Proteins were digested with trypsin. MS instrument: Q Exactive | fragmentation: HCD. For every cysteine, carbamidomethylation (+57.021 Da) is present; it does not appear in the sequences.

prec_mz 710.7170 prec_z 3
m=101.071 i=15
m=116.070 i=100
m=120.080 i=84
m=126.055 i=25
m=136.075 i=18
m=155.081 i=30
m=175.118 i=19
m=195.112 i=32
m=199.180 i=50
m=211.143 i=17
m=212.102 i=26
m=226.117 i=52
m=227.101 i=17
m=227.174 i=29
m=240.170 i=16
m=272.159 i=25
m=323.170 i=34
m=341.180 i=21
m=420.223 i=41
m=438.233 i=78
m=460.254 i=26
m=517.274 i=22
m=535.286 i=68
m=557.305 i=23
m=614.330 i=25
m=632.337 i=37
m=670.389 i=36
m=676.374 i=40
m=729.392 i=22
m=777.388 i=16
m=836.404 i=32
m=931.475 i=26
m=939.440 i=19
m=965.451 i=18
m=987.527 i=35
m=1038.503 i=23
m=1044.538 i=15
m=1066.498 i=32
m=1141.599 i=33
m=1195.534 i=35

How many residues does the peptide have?
21 amino acid residues.

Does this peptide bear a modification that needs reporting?
No.

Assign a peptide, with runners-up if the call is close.
1) IPPPPPAPYGPGIFPPPPPQP [99%]

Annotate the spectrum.
116.070 = y1, 341.180 = y3, 438.233 = y4, 535.286 = y5, 632.337 = y6, 729.392 = y7, 211.143 = b2, 670.389 = b7, 987.527 = b10, 1141.599 = b12, 226.117 = y2-H2O, 227.101 = y2-NH3, 323.170 = y3-H2O, 420.223 = y4-H2O, 155.081 = int. GP, 195.112 = int. PP, 212.102 = int. GPG, 460.254 = int. PPPPA, 517.274 = int. PPPPQ, 557.305 = int. PPPPPA, 614.330 = int. PPPPPQ, 101.071 = imm. Q, 120.080 = imm. F, 136.075 = imm. Y

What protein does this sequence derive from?
Submaxillary gland androgen-regulated protein 3B (SMR3B, P02814, Homo sapiens), residues 59 to 79.

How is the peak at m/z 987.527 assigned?
The ion b10 gives the peak at m/z 987.527; it corresponds to the first 10 residues (IPPPPPAPYG), charge 1+.